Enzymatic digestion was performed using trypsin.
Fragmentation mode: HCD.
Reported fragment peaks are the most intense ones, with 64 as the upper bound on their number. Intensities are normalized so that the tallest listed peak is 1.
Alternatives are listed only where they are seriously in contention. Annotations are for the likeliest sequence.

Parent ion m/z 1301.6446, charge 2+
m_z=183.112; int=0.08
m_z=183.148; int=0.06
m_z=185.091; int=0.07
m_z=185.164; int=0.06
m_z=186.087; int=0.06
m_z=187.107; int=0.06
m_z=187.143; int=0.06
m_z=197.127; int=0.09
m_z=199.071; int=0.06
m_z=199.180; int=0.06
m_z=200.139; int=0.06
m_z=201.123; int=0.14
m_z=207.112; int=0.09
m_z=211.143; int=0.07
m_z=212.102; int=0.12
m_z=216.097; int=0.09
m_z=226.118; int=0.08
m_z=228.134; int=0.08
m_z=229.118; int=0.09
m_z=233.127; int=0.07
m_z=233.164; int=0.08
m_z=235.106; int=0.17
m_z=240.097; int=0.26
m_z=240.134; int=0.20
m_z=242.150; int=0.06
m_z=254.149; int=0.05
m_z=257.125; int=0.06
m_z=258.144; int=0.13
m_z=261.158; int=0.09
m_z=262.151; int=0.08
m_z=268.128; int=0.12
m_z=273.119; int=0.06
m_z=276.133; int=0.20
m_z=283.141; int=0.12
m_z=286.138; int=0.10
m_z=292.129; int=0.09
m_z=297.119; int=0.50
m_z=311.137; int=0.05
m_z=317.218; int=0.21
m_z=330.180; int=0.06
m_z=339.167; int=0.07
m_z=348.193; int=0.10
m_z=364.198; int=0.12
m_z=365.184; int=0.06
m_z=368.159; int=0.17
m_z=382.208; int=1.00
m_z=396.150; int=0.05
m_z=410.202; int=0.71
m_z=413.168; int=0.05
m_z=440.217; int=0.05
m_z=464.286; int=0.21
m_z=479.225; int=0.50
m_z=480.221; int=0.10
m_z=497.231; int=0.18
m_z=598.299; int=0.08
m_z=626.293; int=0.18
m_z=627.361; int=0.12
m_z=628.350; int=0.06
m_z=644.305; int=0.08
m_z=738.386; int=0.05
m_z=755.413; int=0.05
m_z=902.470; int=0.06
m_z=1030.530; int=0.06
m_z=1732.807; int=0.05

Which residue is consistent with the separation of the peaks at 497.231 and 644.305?
The peaks are 147.074 apart, matching phenylalanine (F) with residue mass 147.068.

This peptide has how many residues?
24 residues long.

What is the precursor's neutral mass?
Multiplying (m/z − 1.00728) by 2 gives a neutral mass of 2601.275 Da.

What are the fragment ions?
317.218	y3 +GLK
464.286	y4 +F
627.361	y5 +Y
755.413	y6 +Q
902.470	y7 +F
1030.530	y9 +GA
1732.807	y16
240.097	b2 +[Gln->pyro-Glu]-QQ
297.119	b3 +G
410.202	b4 +I
497.231	b5 +S
644.305	b6 +F
738.386	y6-NH3
479.225	b5-H2O
626.293	b6-H2O
212.102	a2
382.208	a4
240.134	internal GIS-H2O
257.125	internal QGA
258.144	internal GIS
273.119	internal SQG
276.133	internal GAF
286.138	internal IGD
330.180	internal ISF-H2O
348.193	internal ISF
368.159	internal YFG

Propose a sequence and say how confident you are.
[Gln->pyro-Glu]-QQGISFLIGDVESSQGAFQYFGLK [secure, 99%]

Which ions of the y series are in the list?
y3, y4, y5, y6, y7, y9 and y16.

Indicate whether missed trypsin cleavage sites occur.
None.